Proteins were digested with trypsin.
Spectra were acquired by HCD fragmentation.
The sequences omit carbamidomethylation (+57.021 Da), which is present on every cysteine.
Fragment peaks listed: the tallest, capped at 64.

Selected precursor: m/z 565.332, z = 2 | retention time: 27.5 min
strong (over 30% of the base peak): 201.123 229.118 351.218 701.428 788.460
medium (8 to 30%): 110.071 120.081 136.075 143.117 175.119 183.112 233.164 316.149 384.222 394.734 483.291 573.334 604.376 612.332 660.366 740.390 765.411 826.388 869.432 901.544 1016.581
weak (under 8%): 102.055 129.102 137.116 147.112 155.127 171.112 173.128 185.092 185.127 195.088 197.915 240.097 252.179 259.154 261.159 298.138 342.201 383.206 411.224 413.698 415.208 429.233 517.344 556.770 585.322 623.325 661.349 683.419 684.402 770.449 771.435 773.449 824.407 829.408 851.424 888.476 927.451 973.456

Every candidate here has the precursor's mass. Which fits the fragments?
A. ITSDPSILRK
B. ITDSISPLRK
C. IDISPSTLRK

Choice C, IDISPSTLRK. b and y ion matches: 2 for A, 2 for B and 11 for C.

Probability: 99%
Identified fragments:
701.43	y6
788.46	y7
229.12	b2
201.12	a2
351.22	y6^2
901.54	y8
394.73	y7^2
604.38	y5
316.15	internal DIS
342.20	b3
429.23	b4
129.10	y1-H2O
684.40	y6-NH3
517.34	y4
771.44	y7-NH3
770.45	y7-H2O
147.11	y1
411.22	b4-H2O
298.14	internal DIS-H2O
185.09	internal SP
683.42	y6-H2O